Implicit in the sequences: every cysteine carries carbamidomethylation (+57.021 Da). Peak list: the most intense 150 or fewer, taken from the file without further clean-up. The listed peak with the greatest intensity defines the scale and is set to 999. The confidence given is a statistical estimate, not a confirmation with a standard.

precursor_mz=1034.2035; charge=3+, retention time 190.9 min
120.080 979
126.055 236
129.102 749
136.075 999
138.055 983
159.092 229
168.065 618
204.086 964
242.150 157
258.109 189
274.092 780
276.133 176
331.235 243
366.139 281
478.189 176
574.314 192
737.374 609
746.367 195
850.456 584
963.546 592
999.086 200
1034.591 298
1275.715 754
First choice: NKDQEVNFQEYVAFLGALALIYNEALK 0.60
Precursor neutral mass: 3099.589 Da
Fragment annotation: 120.080 -> immonium F; 129.102 -> y1-H2O; 136.075 -> immonium Y; 242.150 -> int. LGA; 276.133 -> int. FQ; 331.235 -> y3; 478.189 -> int. YNEA; 574.314 -> y5; 737.374 -> y6; 850.456 -> y7; 963.546 -> y8; 1275.715 -> y12

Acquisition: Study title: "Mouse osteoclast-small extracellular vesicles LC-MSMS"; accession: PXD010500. The analysed material came from Mus musculus. The sample: strain: RAW264.7; material: small extracellular vesicles from maturing osteoclasts; treatment: RANKL 100 ng/mL and M-CSF 10 ng/mL; medium: alpha-MEM with 10% FBS; extract: 100,000 g pellet, tryptic digest. The digesting enzyme was trypsin. The instrument was Q Exactive.